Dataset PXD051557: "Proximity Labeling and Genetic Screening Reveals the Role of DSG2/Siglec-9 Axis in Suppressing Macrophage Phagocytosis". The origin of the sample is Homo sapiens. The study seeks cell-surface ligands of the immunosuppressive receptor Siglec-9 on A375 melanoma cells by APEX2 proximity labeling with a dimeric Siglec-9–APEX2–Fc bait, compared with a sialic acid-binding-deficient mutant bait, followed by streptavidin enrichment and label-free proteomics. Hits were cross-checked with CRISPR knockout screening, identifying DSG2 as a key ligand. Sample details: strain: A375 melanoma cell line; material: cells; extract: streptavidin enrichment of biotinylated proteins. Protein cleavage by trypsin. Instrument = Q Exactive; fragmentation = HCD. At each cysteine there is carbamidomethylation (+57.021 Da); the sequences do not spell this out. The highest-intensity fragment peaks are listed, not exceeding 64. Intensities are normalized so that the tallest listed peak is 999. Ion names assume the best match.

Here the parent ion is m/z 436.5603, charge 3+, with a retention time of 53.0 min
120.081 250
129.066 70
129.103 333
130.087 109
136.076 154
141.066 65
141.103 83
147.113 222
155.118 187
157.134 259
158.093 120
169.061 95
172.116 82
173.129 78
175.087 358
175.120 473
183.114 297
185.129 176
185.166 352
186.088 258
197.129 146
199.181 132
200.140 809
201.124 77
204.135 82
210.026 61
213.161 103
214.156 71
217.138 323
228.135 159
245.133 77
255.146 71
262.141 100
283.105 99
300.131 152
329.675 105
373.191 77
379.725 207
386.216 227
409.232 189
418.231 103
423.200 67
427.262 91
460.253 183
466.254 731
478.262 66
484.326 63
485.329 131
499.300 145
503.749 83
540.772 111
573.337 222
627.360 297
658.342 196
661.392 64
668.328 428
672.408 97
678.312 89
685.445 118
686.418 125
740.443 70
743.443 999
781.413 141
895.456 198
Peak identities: {"175.120": "y1+", "409.232": "y3+", "466.254": "y4+", "668.328": "y5+", "781.413": "y6+", "895.456": "y7+", "540.772": "y9++", "228.135": "b2+", "158.093": "y1-NH3+", "503.749": "y8-NH3++", "200.140": "a2+", "300.131": "int. GQN", "373.191": "int. LW[Oxidation]G"}
Peptide: NLGQNLW[Oxidation]GPHR
Probability: 90%
Other possibilities: none found
Elemental formula: C57H86N20O16
Theoretical neutral mass: 1306.6531 Da
Bond coverage: 7 of 10
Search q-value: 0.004